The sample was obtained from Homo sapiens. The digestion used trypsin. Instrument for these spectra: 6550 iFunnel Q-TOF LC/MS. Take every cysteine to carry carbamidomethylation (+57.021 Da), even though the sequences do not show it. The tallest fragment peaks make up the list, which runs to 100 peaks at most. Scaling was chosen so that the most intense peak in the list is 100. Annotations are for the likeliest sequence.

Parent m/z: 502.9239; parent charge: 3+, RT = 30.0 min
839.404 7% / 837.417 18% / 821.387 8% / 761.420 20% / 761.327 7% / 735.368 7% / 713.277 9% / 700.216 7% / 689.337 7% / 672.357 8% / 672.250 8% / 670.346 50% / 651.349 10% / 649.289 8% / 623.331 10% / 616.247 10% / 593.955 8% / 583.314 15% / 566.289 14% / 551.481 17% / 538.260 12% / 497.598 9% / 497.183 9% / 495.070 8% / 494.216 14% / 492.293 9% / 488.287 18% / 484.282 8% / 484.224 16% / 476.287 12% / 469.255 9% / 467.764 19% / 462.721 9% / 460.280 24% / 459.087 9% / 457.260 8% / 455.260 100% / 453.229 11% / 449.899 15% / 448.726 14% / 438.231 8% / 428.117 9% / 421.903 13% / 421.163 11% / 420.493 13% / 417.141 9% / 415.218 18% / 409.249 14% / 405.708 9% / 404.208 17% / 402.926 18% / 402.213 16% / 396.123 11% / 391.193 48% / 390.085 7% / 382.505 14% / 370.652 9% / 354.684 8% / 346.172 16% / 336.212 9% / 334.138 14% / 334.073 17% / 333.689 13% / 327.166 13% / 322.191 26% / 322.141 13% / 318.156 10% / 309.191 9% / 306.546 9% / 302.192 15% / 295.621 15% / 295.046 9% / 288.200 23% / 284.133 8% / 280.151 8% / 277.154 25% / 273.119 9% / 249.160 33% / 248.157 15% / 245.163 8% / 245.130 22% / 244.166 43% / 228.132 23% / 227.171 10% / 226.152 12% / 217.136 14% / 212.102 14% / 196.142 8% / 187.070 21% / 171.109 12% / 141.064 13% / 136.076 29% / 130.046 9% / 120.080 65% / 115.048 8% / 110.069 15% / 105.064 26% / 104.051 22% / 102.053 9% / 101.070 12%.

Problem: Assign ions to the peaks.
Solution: 455.260: y4 | 120.080: imm. F | 670.346: y6 | 391.193: b3 | 244.166: y2 | 249.160: a2 | 136.076: imm. Y | 277.154: b2 | 228.132: y4 2+ | 837.417: b7 | 488.287: int. LNIF | 583.314: y5 | 334.138: int. FGE | 566.289: y5-NH3 | 327.166: y6-NH3 2+ | 101.070: imm. Q | 226.152: y2-H2O | 651.349: b5 | 438.231: y4-NH3 | 672.357: y12 2+ | 839.404: y8-NH3

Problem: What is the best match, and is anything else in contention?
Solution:
* YLNIFGESQPNPK (0.99)

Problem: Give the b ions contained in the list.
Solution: b2, b3, b5 and b7.

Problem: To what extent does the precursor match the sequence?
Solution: Compared with the calculated m/z (502.9244), the error amounts to -1.0 ppm.

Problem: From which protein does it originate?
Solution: Electrogenic aspartate/glutamate antiporter SLC25A13, mitochondrial (SLC25A13, Q9UJS0), residues 44 to 56.